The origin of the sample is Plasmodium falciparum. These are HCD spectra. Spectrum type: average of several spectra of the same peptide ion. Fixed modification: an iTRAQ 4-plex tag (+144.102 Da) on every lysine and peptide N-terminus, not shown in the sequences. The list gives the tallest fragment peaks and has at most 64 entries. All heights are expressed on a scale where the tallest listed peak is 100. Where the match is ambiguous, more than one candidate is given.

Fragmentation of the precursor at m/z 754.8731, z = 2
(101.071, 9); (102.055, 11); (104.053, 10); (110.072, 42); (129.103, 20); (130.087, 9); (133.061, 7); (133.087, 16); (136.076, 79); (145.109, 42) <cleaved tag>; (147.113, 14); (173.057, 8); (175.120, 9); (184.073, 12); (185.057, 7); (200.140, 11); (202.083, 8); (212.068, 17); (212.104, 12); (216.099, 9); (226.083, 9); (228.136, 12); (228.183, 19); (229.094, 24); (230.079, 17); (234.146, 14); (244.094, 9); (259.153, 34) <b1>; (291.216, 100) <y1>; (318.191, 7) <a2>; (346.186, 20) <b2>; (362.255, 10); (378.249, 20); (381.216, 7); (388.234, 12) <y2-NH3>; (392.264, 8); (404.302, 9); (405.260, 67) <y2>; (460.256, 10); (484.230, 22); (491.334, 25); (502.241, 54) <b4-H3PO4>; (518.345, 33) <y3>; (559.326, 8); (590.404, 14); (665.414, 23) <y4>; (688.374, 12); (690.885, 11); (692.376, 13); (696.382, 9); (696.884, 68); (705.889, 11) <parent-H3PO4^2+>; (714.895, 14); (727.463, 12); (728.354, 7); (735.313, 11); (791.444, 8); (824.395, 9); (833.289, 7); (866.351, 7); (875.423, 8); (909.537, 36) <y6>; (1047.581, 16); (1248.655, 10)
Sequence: NSSS[Phospho]PFFINK (0.75); else NSS[Phospho]SPFFINK (0.25)
The doubt is over which residue is modified.